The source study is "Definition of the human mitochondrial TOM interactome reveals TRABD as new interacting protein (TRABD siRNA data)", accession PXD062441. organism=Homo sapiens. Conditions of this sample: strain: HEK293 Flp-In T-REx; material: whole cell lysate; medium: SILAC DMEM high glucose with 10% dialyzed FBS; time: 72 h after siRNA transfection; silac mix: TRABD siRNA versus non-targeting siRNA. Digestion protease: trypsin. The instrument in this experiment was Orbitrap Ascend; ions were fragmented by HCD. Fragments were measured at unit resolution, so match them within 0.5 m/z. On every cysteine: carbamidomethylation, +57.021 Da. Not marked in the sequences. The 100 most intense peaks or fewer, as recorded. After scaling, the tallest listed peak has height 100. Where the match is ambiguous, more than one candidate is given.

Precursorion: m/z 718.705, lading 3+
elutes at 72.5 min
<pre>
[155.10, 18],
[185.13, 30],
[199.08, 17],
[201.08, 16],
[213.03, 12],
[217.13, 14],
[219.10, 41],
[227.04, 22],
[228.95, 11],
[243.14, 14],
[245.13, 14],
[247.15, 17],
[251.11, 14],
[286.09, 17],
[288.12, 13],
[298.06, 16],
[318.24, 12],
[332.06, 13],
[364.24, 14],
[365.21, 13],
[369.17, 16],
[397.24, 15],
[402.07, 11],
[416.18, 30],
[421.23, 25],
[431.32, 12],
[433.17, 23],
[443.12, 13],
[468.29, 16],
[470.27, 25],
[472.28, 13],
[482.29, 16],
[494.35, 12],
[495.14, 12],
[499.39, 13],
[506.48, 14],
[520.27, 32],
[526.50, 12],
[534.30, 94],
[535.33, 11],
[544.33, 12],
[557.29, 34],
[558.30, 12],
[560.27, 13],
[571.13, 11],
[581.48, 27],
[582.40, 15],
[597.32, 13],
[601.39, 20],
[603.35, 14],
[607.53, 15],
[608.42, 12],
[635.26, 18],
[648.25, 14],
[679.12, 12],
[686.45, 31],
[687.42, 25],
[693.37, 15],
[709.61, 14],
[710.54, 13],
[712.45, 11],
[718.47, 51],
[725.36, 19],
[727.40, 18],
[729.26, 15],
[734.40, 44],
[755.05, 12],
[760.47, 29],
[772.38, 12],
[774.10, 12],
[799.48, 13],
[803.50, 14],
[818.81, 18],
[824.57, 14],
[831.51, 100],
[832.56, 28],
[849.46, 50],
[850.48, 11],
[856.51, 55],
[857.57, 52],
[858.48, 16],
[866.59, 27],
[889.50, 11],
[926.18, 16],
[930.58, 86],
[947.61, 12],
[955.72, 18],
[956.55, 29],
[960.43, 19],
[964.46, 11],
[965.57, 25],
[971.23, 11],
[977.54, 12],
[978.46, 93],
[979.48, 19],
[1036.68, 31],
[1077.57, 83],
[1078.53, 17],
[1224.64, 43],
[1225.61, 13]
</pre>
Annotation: 155.10: y1, 251.11: b2, 286.09: y2, 364.24: b3, 421.23: b4, 433.17: y3, 520.27: y4, 534.30: b5, 535.33: b5 M+1, 635.26: y5, 734.40: y6, 760.47: b7 or b14^2, 803.50: a8, 831.51: b8, 832.56: b8 M+1, 849.46: y7, 850.48: y7 M+1, 930.58: b9, 960.43: y8-18, 978.46: y8, 979.48: y8 M+1, 1077.57: y9, 1078.53: y9 M+1, 1224.64: y10, 1225.61: y10 M+1
Top hit: LHLGIPEAVFVEDVDSFMK[+8.0142], confident, 99%
Modified residues: a heavy SILAC label on K19
Molecular formula: C93[13C]6H152N20[15N]2O29S
Theoretical neutral mass: 2153.0958 Da
Bond coverage: 15 of 18
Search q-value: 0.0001
Protein: Prefoldin subunit 3 (VBP1, P61758)
Residues: 21-39
Organism: Homo sapiens
Order taken from the database: L1-H2, P6-A8